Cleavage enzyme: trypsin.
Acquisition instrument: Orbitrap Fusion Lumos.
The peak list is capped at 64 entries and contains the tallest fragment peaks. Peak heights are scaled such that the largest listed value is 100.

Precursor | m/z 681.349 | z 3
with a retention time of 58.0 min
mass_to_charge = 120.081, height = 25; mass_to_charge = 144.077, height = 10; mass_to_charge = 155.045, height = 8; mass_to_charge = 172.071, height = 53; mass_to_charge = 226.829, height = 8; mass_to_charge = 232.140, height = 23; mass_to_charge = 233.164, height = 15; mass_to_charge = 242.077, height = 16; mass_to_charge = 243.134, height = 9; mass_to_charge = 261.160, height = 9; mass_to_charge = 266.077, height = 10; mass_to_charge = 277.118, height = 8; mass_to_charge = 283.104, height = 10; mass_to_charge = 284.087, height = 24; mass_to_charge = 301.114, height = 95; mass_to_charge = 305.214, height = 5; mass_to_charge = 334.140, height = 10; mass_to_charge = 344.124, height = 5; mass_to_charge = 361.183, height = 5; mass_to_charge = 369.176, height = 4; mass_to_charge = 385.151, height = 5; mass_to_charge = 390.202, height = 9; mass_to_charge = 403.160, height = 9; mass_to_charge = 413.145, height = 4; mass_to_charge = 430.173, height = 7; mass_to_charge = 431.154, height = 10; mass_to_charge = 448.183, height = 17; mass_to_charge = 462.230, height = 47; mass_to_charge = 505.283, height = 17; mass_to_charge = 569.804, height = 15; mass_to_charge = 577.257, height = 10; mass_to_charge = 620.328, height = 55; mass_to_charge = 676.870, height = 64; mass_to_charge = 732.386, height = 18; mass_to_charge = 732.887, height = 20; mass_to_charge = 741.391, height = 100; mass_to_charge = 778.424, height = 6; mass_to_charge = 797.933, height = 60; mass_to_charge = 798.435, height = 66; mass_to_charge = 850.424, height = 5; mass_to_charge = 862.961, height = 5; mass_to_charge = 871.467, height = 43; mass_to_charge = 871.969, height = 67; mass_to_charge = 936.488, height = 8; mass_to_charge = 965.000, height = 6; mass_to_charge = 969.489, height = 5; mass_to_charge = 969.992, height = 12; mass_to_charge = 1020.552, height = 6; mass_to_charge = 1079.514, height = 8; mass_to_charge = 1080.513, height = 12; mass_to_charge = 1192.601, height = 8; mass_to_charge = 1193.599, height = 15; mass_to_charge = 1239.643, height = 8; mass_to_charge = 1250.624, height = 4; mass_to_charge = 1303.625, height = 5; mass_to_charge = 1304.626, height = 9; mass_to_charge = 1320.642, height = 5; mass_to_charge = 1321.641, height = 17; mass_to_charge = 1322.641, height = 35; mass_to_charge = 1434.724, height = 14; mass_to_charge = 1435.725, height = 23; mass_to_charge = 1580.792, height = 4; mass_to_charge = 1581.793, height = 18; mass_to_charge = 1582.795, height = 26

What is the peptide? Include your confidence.
  NGEFIEITEK[TMTpro]DTEGR, 0.99

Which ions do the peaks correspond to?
{"232.14": "y2+", "361.18": "y3+", "462.23": "y4+", "577.26": "y5+", "505.28": "y6++", "569.80": "y7++", "1239.64": "y8+", "620.33": "y8++", "676.87": "y9++", "741.39": "y10++", "797.93": "y11++", "871.47": "y12++", "172.07": "b2+", "301.11": "b3+", "448.18": "b4+", "732.39": "y10-H2O++", "862.96": "y12-NH3++", "155.05": "b2-NH3+", "283.10": "b3-H2O+", "284.09": "b3-NH3+", "430.17": "b4-H2O+", "431.15": "b4-NH3+", "144.08": "a2+", "233.16": "int. FI-CO", "243.13": "int. IE", "261.16": "int. FI", "277.12": "int. EF", "334.14": "int. GEF", "390.20": "int. EFI", "778.42": "int. TEK[TMTpro]D", "120.08": "imm(F)", "305.21": "whole tag", "732.89": "y10-H2O++ M+1", "798.44": "y11++ M+1", "871.97": "y12++ M+1"}

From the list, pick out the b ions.
b2, b3 and b4.

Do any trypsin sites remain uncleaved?
1 missed, following K10.